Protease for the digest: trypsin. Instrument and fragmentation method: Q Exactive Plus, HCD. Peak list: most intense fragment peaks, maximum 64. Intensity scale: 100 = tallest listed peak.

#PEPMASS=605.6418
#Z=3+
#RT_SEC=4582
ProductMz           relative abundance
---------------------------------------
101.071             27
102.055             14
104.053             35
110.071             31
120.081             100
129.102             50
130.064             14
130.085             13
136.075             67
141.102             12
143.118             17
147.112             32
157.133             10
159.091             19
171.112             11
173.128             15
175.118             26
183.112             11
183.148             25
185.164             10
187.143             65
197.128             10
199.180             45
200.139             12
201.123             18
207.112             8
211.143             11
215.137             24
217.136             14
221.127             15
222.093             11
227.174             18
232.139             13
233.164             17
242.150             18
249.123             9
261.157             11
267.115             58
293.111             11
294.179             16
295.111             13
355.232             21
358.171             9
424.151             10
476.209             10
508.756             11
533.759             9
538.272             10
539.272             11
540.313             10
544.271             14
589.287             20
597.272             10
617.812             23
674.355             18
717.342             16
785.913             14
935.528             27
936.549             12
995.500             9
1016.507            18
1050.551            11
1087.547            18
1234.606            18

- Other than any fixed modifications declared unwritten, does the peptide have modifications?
  Yes, modified as follows: a diglycine remnant of ubiquitin on K5.

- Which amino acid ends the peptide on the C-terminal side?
  It is lysine (K).

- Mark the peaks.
  147.112 y1 +K | 294.179 y2 +F | 197.128 y3++ +V | 540.313 y4 +F | 935.528 y8 | 1050.551 y9 +D | 295.111 b2 +MY | 424.151 b3 +E | 129.102 y1-H2O | 130.085 y1-NH3 | 267.115 a2 | 102.055 immonium E | 104.053 immonium M | 120.081 immonium F | 136.075 immonium Y

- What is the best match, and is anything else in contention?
  * MYEVK[GG]DPNAIFVFK - confident